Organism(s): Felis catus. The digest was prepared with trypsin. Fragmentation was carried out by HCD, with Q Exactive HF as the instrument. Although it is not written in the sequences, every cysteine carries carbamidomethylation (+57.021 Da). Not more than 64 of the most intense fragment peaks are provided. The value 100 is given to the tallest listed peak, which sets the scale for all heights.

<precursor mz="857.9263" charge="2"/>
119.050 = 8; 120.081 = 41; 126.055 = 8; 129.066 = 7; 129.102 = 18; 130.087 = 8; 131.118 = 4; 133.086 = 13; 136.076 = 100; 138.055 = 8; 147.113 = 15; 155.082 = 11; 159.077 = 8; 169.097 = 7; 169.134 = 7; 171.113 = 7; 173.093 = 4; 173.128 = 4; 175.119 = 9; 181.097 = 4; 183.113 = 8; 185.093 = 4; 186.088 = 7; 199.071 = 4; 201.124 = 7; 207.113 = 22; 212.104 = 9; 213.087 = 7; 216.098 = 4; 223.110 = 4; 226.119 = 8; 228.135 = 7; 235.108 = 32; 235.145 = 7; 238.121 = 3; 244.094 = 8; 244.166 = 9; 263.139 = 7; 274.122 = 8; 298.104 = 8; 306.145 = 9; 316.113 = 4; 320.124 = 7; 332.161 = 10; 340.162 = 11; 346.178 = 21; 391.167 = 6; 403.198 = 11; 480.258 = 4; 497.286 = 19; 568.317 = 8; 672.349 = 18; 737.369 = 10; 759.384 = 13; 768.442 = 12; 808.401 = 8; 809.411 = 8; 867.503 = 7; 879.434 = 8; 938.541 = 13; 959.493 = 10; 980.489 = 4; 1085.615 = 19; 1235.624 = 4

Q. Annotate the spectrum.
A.
147.113 → y1 +K
672.349 → y5
759.384 → y6 +S
959.493 → y8 +SL
480.258 → y8²⁺
1235.624 → y10 +YL
235.108 → b2 +YA
306.145 → b3 +A
129.102 → y1-H2O
130.087 → y1-NH3
207.113 → a2
340.162 → internal-PNQ
136.076 → Imm-Y

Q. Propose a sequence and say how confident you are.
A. YAASSYLSLSPNQWK 0.99

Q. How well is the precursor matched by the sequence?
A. m/z calculated: 857.9254. Resulting error: +1.1 ppm.

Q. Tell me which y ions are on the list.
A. y1, y5, y6, y8 and y10.